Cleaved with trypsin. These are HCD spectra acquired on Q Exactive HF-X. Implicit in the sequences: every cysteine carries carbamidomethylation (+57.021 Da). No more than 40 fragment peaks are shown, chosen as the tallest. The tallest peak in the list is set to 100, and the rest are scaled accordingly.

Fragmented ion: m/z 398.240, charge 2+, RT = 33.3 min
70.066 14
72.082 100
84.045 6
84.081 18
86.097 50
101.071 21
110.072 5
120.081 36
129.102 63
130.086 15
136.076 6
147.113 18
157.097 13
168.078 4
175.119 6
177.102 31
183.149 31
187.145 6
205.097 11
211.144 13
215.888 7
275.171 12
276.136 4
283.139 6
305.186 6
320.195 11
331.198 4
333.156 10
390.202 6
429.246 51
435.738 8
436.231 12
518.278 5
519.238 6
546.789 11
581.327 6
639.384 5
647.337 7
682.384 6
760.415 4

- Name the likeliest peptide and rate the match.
  GVPIPGQK (fairly high)

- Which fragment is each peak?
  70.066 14 imm P
72.082 100 imm V
84.045 6 imm Q-NH3
84.081 18 imm K-NH3
86.097 50 imm L/I
101.071 21 imm Q
110.072 5 n/a
120.081 36 n/a
129.102 63 a(2)
130.086 15 y(1)-NH3
136.076 6 n/a
147.113 18 y(1)
157.097 13 b(2)
168.078 4 n/a
175.119 6 n/a
177.102 31 n/a
183.149 31 internal PI-CO
187.145 6 n/a
205.097 11 n/a
211.144 13 internal PI
215.888 7 n/a
275.171 12 y(2)
276.136 4 n/a
283.139 6 internal PGQ
305.186 6 n/a
320.195 11 y(6) 2+
331.198 4 n/a
333.156 10 n/a
390.202 6 n/a
429.246 51 y(4)
435.738 8 n/a
436.231 12 n/a
518.278 5 n/a
519.238 6 n/a
546.789 11 n/a
581.327 6 n/a
639.384 5 y(6)
647.337 7 n/a
682.384 6 n/a
760.415 4 n/a

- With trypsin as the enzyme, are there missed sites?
  Zero missed sites.